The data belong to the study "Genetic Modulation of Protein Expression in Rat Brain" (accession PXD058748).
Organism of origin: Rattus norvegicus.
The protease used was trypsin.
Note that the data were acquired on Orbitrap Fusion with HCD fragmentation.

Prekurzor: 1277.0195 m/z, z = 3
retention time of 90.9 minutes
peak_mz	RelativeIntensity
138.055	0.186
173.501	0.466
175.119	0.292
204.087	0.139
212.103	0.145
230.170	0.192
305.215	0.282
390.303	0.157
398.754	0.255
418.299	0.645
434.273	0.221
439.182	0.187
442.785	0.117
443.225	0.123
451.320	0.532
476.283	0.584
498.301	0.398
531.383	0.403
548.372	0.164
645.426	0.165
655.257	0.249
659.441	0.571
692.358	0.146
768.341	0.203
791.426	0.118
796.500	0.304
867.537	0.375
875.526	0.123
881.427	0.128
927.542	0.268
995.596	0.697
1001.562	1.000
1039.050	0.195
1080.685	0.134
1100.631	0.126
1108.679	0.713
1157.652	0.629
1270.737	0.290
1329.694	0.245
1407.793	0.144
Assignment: [TMTpro]-LIQHAQIPPEDSEIITNM[Oxidation]AHLGVPIVTDSTLR
Match confidence: 99%
Modified residues: a TMTpro tag on the N-terminus and oxidation on M18; Elemental formula: C162[13C]7H279N43[15N]2O53S; Precursor error: -1.3 ppm; Explained intensity: 72%; Bond coverage: 16 of 31; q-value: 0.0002; Protein match: Syntaxin-binding protein 1 (Stxbp1, P61765); Residues: 426-457; Species: Rattus norvegicus; Precursor neutral mass: 3828.037 Da; Order not fixed by the main ion series: P8-A19, P24-I25, T27-D28, S29-L31
Peak assignments: y1+ at 175.119 | tag ion at 305.215 | a1+ at 390.303 | b4++ at 398.754 | b1+ at 418.299 | b5++ at 434.273 | int. PPED at 439.182 | y4+ at 476.283 | b6++ at 498.301 | b2+ at 531.383 | int. PPEDSE at 655.257 | b3+ at 659.441 | y6+ at 692.358 | y7+ at 791.426 | b4+ at 796.500 | b5+ at 867.537 | b6+ at 995.596 | y9+ at 1001.562 | a7+ at 1080.685 | y10+ at 1100.631 | b7+ at 1108.679 | y11+ at 1157.652 | y12+ at 1270.737 | y13+ at 1407.793